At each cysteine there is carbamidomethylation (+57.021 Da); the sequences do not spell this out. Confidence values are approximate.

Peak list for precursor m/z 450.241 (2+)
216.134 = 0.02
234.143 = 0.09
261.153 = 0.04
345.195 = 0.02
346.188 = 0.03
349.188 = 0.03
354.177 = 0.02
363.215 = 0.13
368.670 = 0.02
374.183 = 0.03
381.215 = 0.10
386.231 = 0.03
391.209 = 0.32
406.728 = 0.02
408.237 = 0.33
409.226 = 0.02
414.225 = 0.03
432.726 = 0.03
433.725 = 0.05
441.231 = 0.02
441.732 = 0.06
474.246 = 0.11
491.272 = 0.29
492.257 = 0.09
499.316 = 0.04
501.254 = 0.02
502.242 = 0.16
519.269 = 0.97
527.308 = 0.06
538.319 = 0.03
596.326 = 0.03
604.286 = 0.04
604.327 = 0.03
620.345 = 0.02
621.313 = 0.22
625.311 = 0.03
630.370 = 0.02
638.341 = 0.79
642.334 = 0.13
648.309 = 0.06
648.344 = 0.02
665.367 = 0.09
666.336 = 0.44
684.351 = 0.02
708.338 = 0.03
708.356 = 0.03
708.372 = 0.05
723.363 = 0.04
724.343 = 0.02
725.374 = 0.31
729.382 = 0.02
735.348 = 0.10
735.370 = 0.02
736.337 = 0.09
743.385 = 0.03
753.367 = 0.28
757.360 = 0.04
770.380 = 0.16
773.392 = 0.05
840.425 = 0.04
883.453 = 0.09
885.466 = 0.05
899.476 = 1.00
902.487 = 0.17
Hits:
  RSFQFSK, 98%
Chemical formula: C41H62N12O11 | Calculated monoisotopic mass: 898.4661 Da | Intensity explained: 67% | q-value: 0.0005 | Protein: Small ribosomal subunit protein uS9 (rpsI, B8H554) | Taxon: Caulobacter vibrioides | Neutral mass: 898.467 Da
Peaks accounted for:
216.134 = 0.02 <y2-H2O>
234.143 = 0.09 <y2>
261.153 = 0.04 <unknown>
345.195 = 0.02 <unknown>
346.188 = 0.03 <unknown>
349.188 = 0.03 <unknown>
354.177 = 0.02 <unknown>
363.215 = 0.13 <a3>
368.670 = 0.02 <b6-NH3²⁺>
374.183 = 0.03 <b3-NH3>
381.215 = 0.10 <y3>
386.231 = 0.03 <unknown>
391.209 = 0.32 <b3>
406.728 = 0.02 <unknown>
408.237 = 0.33 <unknown>
409.226 = 0.02 <unknown>
414.225 = 0.03 <unknown>
432.726 = 0.03 <unknown>
433.725 = 0.05 <unknown>
441.231 = 0.02 <prec-H2O²⁺>
441.732 = 0.06 <prec-NH3²⁺>
474.246 = 0.11 <unknown>
491.272 = 0.29 <a4>
492.257 = 0.09 <unknown>
499.316 = 0.04 <unknown>
501.254 = 0.02 <b4-H2O>
502.242 = 0.16 <b4-NH3>
519.269 = 0.97 <b4>
527.308 = 0.06 <unknown>
538.319 = 0.03 <unknown>
596.326 = 0.03 <unknown>
604.286 = 0.04 <unknown>
604.327 = 0.03 <unknown>
620.345 = 0.02 <unknown>
621.313 = 0.22 <unknown>
625.311 = 0.03 <unknown>
630.370 = 0.02 <unknown>
638.341 = 0.79 <a5>
642.334 = 0.13 <unknown>
648.309 = 0.06 <unknown>
648.344 = 0.02 <unknown>
665.367 = 0.09 <unknown>
666.336 = 0.44 <b5>
684.351 = 0.02 <unknown>
708.338 = 0.03 <unknown>
708.356 = 0.03 <unknown>
708.372 = 0.05 <unknown>
723.363 = 0.04 <unknown>
724.343 = 0.02 <unknown>
725.374 = 0.31 <a6>
729.382 = 0.02 <unknown>
735.348 = 0.10 <b6-H2O>
735.370 = 0.02 <unknown>
736.337 = 0.09 <b6-NH3>
743.385 = 0.03 <unknown>
753.367 = 0.28 <b6>
757.360 = 0.04 <unknown>
770.380 = 0.16 <unknown>
773.392 = 0.05 <unknown>
840.425 = 0.04 <unknown>
883.453 = 0.09 <unknown>
885.466 = 0.05 <unknown>
899.476 = 1.00 <prec>
902.487 = 0.17 <unknown>

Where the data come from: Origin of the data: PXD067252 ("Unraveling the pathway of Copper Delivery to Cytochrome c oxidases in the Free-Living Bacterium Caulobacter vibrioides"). Organism(s): Caulobacter vibrioides NA1000. Conditions of this sample: strain: NA1000; material: whole cells. The protease used was trypsin. Instrument of acquisition: timsTOF Pro.